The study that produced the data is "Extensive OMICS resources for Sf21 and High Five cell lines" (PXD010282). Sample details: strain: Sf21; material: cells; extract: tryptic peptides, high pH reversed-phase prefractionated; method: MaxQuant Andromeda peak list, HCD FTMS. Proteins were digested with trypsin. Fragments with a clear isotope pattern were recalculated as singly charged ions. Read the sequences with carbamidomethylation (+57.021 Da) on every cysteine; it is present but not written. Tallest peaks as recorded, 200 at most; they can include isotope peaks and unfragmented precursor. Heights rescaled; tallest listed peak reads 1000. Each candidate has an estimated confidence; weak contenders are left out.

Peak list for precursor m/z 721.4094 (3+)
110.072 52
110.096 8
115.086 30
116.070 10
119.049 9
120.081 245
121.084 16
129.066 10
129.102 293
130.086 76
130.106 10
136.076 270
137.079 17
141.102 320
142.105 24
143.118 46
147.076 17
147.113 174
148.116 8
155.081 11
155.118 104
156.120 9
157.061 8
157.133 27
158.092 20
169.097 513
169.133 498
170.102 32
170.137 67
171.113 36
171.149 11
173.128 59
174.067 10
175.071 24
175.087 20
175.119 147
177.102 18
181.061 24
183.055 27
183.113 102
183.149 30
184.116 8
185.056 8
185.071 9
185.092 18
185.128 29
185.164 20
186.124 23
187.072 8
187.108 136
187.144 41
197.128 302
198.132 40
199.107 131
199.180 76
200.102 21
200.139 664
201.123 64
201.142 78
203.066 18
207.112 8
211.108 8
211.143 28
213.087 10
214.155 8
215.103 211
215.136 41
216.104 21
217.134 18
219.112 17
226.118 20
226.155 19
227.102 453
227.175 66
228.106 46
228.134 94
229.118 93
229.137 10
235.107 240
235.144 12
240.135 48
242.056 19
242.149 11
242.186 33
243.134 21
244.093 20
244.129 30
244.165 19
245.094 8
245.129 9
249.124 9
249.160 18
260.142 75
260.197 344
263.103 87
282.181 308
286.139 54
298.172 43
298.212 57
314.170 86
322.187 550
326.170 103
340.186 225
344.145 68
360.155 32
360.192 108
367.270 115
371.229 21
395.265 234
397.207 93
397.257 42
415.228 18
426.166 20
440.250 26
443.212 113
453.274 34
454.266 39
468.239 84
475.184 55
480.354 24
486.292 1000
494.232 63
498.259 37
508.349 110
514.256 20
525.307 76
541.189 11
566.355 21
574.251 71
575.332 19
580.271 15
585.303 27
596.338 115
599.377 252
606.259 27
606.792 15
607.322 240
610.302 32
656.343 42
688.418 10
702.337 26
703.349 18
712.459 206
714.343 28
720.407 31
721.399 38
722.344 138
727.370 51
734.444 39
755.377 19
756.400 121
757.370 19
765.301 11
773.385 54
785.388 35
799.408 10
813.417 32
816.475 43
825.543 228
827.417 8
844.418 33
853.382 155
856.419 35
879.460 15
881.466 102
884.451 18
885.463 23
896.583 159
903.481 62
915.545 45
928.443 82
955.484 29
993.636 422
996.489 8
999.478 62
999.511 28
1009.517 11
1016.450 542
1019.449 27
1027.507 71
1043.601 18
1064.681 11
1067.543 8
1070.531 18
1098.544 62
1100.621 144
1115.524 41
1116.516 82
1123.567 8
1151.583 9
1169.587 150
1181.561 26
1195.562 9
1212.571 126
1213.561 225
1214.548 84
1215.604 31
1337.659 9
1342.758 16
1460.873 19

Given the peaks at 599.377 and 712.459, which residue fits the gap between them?
Here the gap is 113.082, a match for leucine or isoleucine (L/I) with its residue mass of 113.084.

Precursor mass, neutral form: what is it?
2161.206 Da; that is (m/z − 1.00728) times 3.

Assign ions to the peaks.
147.113: y1, 260.197: y2, 486.292: y4, 599.377: y5, 712.459: y6, 825.543: y7, 896.583: y8, 993.636: y9, 1460.873: y14, 215.103: b2, 314.170: b3, 443.212: b4, 574.251: b5, 799.408: b7, 928.443: b8, 1027.507: b9, 514.256: b9^2, 1098.544: b10, 1169.587: b11, 129.102: y1-H2O, 130.086: y1-NH3, 242.186: y2-H2O, 371.229: y3-H2O, 1151.583: b11-H2O, 187.108: a2, 999.511: a9, 240.135: internal AAP, 242.149: internal VAA, 282.181: internal PAL, 298.212: internal ALI, 326.170: internal PEV, 340.186: internal IPE, 344.145: internal DVE, 360.155: internal VEM, 395.265: internal PALI, 397.207: internal PEVA, 453.274: internal IIPE, 454.266: internal KPEV, 475.184: internal DVEM, 508.349: internal PALII, 130.106: y1-H2O M+1, 148.116: y1 M+1, 216.104: b2 M+1

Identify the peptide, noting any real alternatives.
VDVEMKPEVAAPALIIPEIK
Certainty: 0.99

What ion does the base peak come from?
m/z 486.292 represents y4, namely the last 4 residues (PEIK), charge 1+.

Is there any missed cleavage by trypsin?
Zero.

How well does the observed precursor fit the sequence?
Expected m/z 721.4096; deviation -0.2 ppm.

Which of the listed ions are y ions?
y1, y2, y4, y5, y6, y7, y8, y9 and y14.